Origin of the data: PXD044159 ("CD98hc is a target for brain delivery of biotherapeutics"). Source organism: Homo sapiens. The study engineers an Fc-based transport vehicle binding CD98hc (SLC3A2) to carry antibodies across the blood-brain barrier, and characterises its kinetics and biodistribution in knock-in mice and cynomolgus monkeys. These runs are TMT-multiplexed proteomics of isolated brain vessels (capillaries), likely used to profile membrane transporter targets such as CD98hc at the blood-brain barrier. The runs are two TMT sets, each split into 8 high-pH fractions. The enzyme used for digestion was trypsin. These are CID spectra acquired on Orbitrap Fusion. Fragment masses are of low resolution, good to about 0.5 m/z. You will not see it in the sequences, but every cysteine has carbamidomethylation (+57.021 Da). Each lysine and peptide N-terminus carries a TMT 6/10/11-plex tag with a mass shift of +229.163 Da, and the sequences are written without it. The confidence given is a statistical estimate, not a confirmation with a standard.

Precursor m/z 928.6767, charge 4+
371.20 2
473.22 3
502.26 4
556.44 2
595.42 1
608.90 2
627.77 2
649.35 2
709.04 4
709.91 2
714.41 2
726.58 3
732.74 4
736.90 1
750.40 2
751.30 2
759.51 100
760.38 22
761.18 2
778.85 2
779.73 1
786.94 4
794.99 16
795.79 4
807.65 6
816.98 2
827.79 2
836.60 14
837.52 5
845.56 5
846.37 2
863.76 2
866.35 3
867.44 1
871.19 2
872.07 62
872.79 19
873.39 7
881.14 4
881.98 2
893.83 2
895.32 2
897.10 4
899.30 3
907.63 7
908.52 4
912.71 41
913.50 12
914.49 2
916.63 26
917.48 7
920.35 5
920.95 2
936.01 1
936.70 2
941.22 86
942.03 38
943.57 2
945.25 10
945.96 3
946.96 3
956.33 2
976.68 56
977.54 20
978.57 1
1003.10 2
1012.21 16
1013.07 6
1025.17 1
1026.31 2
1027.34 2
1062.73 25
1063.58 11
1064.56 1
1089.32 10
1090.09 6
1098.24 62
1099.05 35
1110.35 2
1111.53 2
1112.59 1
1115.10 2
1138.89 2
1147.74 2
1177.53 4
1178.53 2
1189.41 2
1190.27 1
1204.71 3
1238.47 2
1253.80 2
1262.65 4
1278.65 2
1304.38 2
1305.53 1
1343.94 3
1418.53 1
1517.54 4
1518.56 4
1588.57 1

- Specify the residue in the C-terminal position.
  Arginine (R).

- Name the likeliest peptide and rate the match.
  1. GSQFGCCYDNVATAAGPLGEGCVGQPSHAYPVR (prob. 0.99)

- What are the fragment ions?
  b3 502.26; b4 649.35; b11(2+) or y23-18(3+) 759.51; b12(2+) 794.99; b6 866.35; b6 13C 867.44; y17(2+) 912.71; b15(2+) 916.63; y18(2+) 941.22; b16(2+) 945.25; y19(2+) 976.68; y20(2+) 1012.21; b7 1026.31; b7 13C 1027.34; y21(2+) 1062.73; y22-18(2+) 1089.32; y22(2+) 1098.24; y23(2+) 1147.74; b8 1189.41; b8 13C 1190.27; y24(2+) 1204.71; y26(2+) 1343.94; b11 1517.54; b11 13C 1518.56

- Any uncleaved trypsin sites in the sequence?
  Missed sites: 0.

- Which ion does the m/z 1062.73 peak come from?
  It is y21(2+) at m/z 1062.73: the last 21 residues (TAAGPLGEGCVGQPSHAYPVR), charge 2+.

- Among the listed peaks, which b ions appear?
  b3, b4, b6, b7, b8, b11, b12, b15 and b16.